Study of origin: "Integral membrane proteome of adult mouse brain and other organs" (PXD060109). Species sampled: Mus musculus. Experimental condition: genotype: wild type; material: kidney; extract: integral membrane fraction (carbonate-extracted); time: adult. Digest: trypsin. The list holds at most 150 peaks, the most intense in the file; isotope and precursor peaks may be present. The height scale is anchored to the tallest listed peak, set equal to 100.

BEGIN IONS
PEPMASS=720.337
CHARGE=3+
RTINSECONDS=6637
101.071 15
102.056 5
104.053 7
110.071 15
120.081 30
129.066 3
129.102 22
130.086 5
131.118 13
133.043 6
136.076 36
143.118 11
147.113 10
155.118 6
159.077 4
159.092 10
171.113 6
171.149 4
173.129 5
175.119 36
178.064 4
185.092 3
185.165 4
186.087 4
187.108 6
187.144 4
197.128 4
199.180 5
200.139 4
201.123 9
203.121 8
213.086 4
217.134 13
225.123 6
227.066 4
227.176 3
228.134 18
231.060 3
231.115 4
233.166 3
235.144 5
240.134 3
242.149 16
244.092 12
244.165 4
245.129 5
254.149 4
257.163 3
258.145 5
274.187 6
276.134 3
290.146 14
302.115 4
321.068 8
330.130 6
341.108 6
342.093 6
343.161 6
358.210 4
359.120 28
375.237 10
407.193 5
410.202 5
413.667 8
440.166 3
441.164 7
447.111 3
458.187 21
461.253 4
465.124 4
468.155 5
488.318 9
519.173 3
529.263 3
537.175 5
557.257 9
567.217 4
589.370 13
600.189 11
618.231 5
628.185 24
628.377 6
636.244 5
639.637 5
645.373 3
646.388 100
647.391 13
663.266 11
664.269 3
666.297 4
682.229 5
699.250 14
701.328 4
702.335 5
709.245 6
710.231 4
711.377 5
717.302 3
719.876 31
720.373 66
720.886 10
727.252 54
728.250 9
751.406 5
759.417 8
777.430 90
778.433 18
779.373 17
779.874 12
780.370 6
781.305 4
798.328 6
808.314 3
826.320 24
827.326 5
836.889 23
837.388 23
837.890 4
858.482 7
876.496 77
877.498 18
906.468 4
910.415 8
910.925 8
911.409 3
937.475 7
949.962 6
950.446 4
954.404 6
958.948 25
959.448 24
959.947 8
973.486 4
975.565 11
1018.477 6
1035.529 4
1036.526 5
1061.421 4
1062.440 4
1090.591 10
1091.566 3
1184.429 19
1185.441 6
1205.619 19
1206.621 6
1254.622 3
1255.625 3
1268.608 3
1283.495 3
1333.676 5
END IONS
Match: C[+57.0215]C[+57.0215]SGYVVQDDVVMGTLTVR - 99%
Modifications: carbamidomethylation on C1 and carbamidomethylation on C2 | Molecular formula: C89H147N25O31S3 | Matched intensity: 53% | Bonds covered: 16 of 18 | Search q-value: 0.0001 | Protein's organism: Mus musculus | Residues whose order the peaks leave open: S3-G4
Peak labels: imm Q 101.071, imm M 104.053, a1 133.043, imm Y 136.076, int GT 159.077, int TV-CO 173.129, y1 175.119, int VQ-CO 200.139, int TV 201.123, int VM-CO 203.121, int VQ 228.134, int DD 231.060, int VM 231.115, int QD 244.092, y2-NH3 257.163, y2 274.187, b2 321.068, int DDV 330.130, int VQD 343.161, y3-NH3 358.210, int QDD 359.120, y3 375.237, int SGYV 407.193, b4-H2O 447.111, int VQDD 458.187, b4 465.124, int C[+57.0215]SGY 468.155, y4 488.318, y5 589.370, a5 600.189, b5 628.185, y6-H2O 628.377, y6 646.388, y6 M+1 647.391, b6-H2O 709.245, b6 727.252, b6 M+1 728.250, y7-H2O 759.417, y7 777.430, y7 M+1 778.433, a7 798.328, b7-H2O 808.314, b7 826.320, b7 M+1 827.326, y8-H2O 858.482, y8 876.496, y8 M+1 877.498, y9 975.565, y10 1090.591, b10 1184.429, b10 M+1 1185.441, y11 1205.619, y11 M+1 1206.621, b11 1283.495, y12 1333.676